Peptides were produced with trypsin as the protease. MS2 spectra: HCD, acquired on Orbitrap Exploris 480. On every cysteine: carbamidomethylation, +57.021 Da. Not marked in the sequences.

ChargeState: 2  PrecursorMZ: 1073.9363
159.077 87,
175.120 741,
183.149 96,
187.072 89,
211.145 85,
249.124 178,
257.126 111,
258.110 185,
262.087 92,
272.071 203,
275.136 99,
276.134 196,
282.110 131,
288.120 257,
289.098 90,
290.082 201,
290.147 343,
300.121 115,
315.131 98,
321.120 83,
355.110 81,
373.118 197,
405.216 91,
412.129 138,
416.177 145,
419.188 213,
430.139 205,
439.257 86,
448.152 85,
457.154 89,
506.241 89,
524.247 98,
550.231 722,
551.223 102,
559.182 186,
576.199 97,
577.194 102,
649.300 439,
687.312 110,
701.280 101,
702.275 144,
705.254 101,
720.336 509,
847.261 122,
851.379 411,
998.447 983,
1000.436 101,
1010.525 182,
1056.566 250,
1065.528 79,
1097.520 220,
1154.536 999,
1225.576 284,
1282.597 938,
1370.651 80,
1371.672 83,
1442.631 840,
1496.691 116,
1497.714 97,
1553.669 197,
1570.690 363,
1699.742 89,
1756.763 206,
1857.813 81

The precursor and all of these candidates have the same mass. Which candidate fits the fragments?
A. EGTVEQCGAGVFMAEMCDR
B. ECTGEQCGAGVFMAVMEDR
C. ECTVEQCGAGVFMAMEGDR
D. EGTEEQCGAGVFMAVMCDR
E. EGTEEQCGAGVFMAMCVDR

Candidate B. b and y ions matched in the spectrum: 4 for A, 21 for B, 5 for C, 4 for D and 4 for E.

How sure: high
What each peak is: int. TG (159.077); y1+ (175.120); int. GE (187.072); int. EQ (258.110); a2+ (262.087); b2-H2O+ (272.071); int. TGE (288.120); int. QC (289.098); b2+ (290.082); y2+ (290.147); int. GEQ (315.131); b3-H2O+ (373.118); int. TGEQ (416.177); y3+ (419.188); b4-H2O+ (430.139); b4+ (448.152); y4+ (550.231); b5-H2O+ (559.182); b5+ (577.194); y5+ (649.300); b6+ (705.254); y6+ (720.336); y7+ (851.379); y8+ (998.447); y9+ (1097.520); y10+ (1154.536); y11+ (1225.576); y12+ (1282.597); y13+ (1442.631); y14-NH3+ (1553.669); y14+ (1570.690); y15+ (1699.742); y16+ (1756.763); y17+ (1857.813)